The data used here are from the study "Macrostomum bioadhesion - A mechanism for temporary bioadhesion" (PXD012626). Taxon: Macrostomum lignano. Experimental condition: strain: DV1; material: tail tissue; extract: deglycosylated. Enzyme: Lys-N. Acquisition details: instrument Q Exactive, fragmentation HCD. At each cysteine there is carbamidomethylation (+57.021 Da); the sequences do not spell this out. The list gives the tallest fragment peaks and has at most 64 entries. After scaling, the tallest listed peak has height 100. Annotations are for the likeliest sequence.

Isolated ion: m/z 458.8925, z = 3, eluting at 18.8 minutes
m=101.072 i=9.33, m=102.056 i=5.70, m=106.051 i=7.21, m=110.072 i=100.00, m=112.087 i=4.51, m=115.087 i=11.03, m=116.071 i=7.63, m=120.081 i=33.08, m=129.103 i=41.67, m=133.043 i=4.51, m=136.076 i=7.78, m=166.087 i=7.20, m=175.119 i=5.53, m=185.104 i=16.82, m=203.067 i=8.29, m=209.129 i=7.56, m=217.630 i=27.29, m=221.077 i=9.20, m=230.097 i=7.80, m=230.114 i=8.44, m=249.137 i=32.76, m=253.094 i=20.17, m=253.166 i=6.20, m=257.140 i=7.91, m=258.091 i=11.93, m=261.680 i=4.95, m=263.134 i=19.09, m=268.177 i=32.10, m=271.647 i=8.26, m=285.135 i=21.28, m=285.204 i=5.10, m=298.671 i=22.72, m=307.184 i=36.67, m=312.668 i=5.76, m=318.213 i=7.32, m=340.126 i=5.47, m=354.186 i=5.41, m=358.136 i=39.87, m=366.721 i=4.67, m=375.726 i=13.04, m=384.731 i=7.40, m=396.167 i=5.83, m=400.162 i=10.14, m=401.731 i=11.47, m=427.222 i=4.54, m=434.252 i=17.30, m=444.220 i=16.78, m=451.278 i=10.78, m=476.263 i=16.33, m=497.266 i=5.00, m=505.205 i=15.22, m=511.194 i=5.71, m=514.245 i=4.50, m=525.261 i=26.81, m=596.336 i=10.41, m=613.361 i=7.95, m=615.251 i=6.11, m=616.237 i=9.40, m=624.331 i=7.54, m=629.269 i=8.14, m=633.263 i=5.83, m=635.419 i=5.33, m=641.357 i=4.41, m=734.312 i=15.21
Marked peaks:
y1: 106.05
y2: 221.08
y3: 358.14
y4: 505.21
y5: 633.26
y6: 734.31
b2: 285.20
b4(2+): 271.65
b5: 641.36
y2-H2O: 203.07
y3-H2O: 340.13
y5-H2O: 615.25
y5-NH3: 616.24
b2-NH3: 268.18
b4-NH3: 525.26
b4-NH3(2+): 263.13
b5-NH3: 624.33
b5-NH3(2+): 312.67
b7-NH3(2+): 427.22
a5: 613.36
internal PC-CO: 230.10
internal TQ: 230.11
internal HD: 253.09
internal FH-CO: 257.14
internal PC: 258.09
internal FH: 285.14
internal FHD: 400.16
internal TQFH: 514.25
imm. Q: 101.07
imm. H: 110.07
imm. R-NH3: 112.09
imm. F: 120.08
imm. C(cam): 133.04
Best hit: KRPCVTQFHDS
Reliability: high, 99%
Calculated monoisotopic mass: 1373.6510 Da; Residues the ladder does not order: K1-R2, P3-C4